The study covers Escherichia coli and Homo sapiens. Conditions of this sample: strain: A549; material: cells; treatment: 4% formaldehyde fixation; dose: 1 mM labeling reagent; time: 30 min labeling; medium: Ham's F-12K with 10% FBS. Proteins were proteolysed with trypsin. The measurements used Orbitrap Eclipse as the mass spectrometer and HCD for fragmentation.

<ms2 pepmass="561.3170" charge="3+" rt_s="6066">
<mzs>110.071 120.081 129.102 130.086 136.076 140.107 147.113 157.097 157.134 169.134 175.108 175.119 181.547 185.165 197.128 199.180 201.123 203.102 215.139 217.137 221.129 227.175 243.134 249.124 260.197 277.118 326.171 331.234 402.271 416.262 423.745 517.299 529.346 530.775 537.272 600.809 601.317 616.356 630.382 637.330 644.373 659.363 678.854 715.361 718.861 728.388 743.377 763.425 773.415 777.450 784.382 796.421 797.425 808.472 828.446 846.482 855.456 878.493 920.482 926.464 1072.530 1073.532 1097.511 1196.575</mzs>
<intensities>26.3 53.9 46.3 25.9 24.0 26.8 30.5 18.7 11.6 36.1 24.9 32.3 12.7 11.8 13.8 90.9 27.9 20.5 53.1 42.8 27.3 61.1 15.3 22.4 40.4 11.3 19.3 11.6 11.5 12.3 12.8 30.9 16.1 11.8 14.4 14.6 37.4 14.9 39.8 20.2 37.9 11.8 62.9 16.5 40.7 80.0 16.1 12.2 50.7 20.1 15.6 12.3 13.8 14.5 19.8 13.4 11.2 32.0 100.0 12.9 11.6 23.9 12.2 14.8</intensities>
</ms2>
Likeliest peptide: LLVGVDEKLNPEDIK, near certain, 99%
Modified residues: none
Chemical formula: C75H128N18O25
Share of listed intensity explained: 30%
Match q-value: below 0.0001
Protein: ATP-citrate synthase (ACLY, P53396)
Organism: Homo sapiens
Fragment matches: a2 = 199.180, y13^2 = 728.388, y12^2 = 678.854, b2 = 227.175, y1-18 = 129.102, y2 = 260.197, y5 = 601.317, y1 = 147.113, y1-17 = 130.086, y7 = 828.446, y6 = 715.361, y10^2 = 600.809
Probable second peptide in the scan: TTFEDLIQR [z=2] - y1 = 175.119, b2 = 203.102, y3 = 416.262, y4 = 529.346, y5 = 644.373, y6 = 773.415, y7 = 920.482